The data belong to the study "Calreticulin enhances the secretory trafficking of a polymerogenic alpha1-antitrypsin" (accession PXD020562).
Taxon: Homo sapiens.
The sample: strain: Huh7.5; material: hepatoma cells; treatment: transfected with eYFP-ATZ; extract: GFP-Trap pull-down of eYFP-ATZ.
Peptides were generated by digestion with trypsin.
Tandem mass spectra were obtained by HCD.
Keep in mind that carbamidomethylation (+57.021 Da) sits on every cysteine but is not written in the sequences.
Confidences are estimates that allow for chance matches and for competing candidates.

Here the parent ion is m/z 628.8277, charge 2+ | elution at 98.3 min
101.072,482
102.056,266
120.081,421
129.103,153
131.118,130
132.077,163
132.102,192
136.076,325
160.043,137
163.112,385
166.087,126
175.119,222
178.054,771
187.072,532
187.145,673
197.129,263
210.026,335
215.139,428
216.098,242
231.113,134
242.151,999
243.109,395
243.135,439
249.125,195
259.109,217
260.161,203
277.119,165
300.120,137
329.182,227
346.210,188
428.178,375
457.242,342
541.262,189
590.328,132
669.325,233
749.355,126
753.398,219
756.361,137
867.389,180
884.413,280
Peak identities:
y1	132.102
y2	260.161
b2	215.139
b3	329.182
b4	457.242
b6	669.325
b7	756.361
b8	884.413
y2-H2O	242.151
y2-NH3	243.135
b2-H2O	197.129
b8-NH3	867.389
a2	187.145
internal PDS	300.120
internal QPDS	428.178
internal PDSQL	541.262
imm Q	101.072
Assignment: TLNQPDSQLQL (99%)
PTMs: none; Theoretical neutral mass: 1255.6408 Da; Matched intensity: 49%; Cleavages seen: 8 of 10; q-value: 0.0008; Organism: Homo sapiens; Residues the ladder does not order: T1-L2, P5-D6